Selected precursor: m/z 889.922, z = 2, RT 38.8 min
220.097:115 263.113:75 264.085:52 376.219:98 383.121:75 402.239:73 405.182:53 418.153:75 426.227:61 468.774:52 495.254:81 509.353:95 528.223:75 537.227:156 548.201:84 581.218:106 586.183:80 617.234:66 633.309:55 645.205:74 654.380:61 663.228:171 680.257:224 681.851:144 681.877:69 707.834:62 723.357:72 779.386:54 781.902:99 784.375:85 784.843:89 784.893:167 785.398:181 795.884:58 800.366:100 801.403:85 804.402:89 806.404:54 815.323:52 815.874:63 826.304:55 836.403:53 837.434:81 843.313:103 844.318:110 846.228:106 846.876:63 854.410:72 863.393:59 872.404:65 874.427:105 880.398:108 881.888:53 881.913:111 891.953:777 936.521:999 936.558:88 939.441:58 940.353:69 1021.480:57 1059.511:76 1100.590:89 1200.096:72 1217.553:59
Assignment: SSNEFDYPSVGQLAHK (probable, 90%)
Formula: C78H115N21O27; Calculated mass: 1777.8271 Da; Explained intensity: 28%; Bond coverage: 4 of 15; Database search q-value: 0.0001; Taxon: Bos taurus
Explained peaks: 936.521 y9; 468.774 y9²⁺; 418.153 b4; 680.257 b6; 843.313 b7; 940.353 b8; 548.201 b5-NH3; 663.228 b6-NH3; 826.304 b7-NH3; 815.323 a7; 844.318 b7+i

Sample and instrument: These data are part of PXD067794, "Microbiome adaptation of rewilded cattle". The sample under study is from Bos taurus. Sample conditions: material: feces; setting: rewilded free-ranging herd, forest and coastal foraging; extract: microbial cell protein, in-gel tryptic digest. Digestion of the proteins employed trypsin. Run on timsTOF Pro.